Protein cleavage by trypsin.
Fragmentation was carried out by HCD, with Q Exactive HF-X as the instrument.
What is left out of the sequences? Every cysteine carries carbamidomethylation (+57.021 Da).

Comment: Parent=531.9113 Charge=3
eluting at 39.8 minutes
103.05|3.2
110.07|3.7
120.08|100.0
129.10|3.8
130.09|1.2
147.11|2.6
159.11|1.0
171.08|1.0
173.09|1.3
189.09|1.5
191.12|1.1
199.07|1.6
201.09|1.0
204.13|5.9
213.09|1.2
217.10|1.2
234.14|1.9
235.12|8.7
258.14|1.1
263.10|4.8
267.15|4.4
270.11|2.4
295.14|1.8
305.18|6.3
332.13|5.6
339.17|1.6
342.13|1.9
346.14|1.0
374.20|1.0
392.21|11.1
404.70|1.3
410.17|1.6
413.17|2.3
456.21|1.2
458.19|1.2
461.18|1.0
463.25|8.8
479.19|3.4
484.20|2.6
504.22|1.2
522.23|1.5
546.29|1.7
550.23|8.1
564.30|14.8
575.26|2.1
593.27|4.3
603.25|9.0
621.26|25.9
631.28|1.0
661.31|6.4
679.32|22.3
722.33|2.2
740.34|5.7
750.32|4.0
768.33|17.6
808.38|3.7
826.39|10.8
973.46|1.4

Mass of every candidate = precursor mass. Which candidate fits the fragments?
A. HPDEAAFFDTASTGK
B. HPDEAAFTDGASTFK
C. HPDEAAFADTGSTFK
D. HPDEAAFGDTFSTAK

Best fit: A

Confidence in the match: 99%
Peak annotations:
ion	m/z
imm. F	120.08
b6	621.26
y7	679.32
b7	768.33
y6	564.30
y4	392.21
y8	826.39
b6-18	603.25
y5	463.25
b2	235.12
b5	550.23
y7-18	661.31
y3	305.18
y2	204.13
a7	740.34
b3-18	332.13
int(FD)	263.10
int(FF-28)	267.15
a6	593.27
b7-18	750.32
y1-18	129.10
imm. H	110.07
y8-18	808.38
b4	479.19
int(PDEAA)	484.20
y1	147.11
int(PDEA)	413.17
int(PDE)	342.13
int(FF)	295.14
y6-18	546.29
int(FFD)	410.17
int(ST)	189.09
a5	522.23
y9	973.46
y8-18(2+)	404.70
int(TA)	173.09
int(PD)	213.09
y1-17	130.09
int(EA)	201.09
int(ST-18)	171.08
y4-18	374.20
b4-18	461.18